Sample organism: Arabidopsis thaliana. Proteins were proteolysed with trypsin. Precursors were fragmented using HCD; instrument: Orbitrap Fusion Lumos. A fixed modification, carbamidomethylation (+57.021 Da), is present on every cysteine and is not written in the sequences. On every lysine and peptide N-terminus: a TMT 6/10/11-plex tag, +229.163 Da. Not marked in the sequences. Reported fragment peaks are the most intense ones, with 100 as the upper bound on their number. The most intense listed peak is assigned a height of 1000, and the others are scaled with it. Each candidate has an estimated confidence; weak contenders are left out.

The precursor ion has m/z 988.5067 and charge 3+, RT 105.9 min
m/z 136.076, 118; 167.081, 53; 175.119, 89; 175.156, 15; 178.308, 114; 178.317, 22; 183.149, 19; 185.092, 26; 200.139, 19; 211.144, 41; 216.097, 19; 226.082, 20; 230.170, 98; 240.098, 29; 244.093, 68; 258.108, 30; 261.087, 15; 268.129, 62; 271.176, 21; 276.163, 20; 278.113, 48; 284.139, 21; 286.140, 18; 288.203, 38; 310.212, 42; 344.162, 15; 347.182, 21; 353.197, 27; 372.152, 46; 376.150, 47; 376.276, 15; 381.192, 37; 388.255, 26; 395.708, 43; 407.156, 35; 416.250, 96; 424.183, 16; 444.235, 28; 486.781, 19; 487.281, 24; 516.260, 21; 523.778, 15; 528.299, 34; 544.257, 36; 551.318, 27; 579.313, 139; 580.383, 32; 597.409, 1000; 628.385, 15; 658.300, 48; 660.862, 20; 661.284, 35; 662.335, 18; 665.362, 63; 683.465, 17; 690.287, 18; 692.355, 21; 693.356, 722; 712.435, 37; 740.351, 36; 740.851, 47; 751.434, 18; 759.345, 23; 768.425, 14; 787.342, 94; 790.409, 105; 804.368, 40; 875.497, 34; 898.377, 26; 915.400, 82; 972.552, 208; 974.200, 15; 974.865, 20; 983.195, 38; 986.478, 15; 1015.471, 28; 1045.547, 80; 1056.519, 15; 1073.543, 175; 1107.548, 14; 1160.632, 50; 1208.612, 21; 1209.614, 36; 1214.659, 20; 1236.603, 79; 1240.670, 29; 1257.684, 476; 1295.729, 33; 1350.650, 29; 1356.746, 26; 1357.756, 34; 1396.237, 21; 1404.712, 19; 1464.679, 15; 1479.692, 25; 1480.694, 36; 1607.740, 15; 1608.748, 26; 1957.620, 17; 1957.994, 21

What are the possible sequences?
WYNPPWYNEQVPSTPYDPLVLR (secure, 99%)

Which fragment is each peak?
- y5, 597.409
- b3, 693.356
- y11, 1257.684
- y8, 972.552
- b6, 1073.543
- b2, 579.313
- imm(Y), 136.076
- b4, 790.409
- tag ion, 230.170
- b1, 416.250
- int(PPWYNE), 787.342
- y1, 175.119
- a6, 1045.547
- b7, 1236.603
- int(NE), 244.093
- a3, 665.362
- int(PST-H2O), 268.129
- int(PS-H2O), 167.081
- y10, 1160.632
- int(PPWYN), 658.300
- int(YN), 278.113
- int(PYD), 376.150
- int(NEQ), 372.152
- int(PLV), 310.212
- int(PL), 211.144
- y2, 288.203
- int(PPW), 381.192
- y6, 712.435
- int(PPWY), 544.257
- b9 M+1, 1480.694
- int(PSTPYD), 661.284
- int(YNE), 407.156
- y12 M+1, 1357.756
- y9-H2O++, 528.299
- y7, 875.497
- y5-NH3, 580.383
- int(EQ), 258.108
- b8, 1350.650
- int(EQ-H2O), 240.098
- a2, 551.318
- a1, 388.255
- int(PS), 185.092
- y12, 1356.746
- b10 M+1, 1608.748
- b9, 1479.692
- int(PW), 284.139
- y2-NH3, 271.176
- a7, 1208.612
- int(NE-H2O), 226.082
- int(PL-CO), 183.149
- y8++, 486.781
- int(NE-CO), 216.097
- int(PST), 286.140
- int(PWYNE), 690.287
- b6-NH3, 1056.519
- b10, 1607.740

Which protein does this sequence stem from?
Asparagine synthetase [glutamine-hydrolyzing] 2 (ASN2, Q9LV77), residues 190 to 211; number of other genes with the same peptide: 1.